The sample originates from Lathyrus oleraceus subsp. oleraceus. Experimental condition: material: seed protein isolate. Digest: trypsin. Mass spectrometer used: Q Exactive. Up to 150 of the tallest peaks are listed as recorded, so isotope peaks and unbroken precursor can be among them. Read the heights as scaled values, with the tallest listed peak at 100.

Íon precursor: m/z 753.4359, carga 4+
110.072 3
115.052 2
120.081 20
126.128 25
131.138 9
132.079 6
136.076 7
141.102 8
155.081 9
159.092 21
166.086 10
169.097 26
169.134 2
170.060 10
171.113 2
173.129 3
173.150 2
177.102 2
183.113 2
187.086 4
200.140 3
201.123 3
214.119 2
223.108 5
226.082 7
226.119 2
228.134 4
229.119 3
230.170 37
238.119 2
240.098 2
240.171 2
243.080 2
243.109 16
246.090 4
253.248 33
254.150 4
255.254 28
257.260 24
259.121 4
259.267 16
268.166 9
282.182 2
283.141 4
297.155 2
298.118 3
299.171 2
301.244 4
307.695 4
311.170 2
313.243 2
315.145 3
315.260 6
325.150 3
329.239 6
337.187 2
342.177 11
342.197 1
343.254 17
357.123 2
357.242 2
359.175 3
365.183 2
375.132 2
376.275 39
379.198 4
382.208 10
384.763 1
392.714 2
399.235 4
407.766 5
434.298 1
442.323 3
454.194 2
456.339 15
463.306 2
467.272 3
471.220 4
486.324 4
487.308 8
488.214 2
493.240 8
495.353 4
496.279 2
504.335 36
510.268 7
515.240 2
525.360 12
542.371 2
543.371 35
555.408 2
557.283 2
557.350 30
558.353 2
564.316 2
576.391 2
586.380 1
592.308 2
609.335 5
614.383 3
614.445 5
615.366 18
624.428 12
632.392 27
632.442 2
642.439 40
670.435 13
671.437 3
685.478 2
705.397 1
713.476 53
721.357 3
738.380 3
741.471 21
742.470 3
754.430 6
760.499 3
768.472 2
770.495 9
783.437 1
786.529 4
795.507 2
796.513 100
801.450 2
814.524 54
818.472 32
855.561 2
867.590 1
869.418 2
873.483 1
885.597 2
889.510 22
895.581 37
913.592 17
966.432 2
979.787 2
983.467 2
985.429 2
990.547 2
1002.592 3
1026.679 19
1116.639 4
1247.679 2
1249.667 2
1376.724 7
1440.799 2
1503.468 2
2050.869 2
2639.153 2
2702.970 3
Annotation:
mz,ion
126.128,reporter
131.138,reporter
141.102,int(PA-CO)
159.092,W immonium
169.097,int(PA)
171.113,int(VA)
173.129,int(LS-CO)
183.113,int(LS-H2O)
200.140,int(QV-CO)
201.123,int(LS)
214.119,int(VN)
228.134,int(QV)
229.119,int(VE)
230.170,tag ion
243.109,int(NQ)
246.090,int(MN)
268.166,int(PAV)
282.182,int(LPA)
299.171,int(NLA)
315.145,int(WQ)
315.260,a1
342.177,int(VNQ)
343.254,b1
357.123,int(EMN-H2O)
359.175,int(MNL)
375.132,int(EMN)
376.275,y1
382.208,int(PAVN)
456.339,b2
471.220,int(NQVE)
486.324,y2-H2O
487.308,y2-NH3
504.335,y2
510.268,int(PAVNQ)
525.360,b3-H2O
543.371,b3
609.335,int(PAVNQV)
614.383,y3-H2O
614.445,a4
615.366,y3-NH3
624.428,b4-H2O
632.392,y3
642.439,b4
685.478,a5
713.476,b5
786.529,a6
796.513,b6-H2O
801.450,y4-NH3
814.524,b6
818.472,y4
885.597,a7
889.510,y5
895.581,b7-H2O
913.592,b7
1002.592,y6
1026.679,b8
1116.639,y7
1247.679,y8
1376.724,y9
Assignment: [TMT6plex]-LLSVATVLPAVNQVEMNLAWQQK[TMT6plex] (0.99)
PTMs: a TMT 6/10/11-plex tag on the N-terminus and a TMT 6/10/11-plex tag on K23
Elemental formula: C131[13C]8H230N32[15N]2O37S
Calculated mass: 3009.7091 Da
Share of listed intensity explained: 67%
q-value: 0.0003
Order taken from the database: P9-V14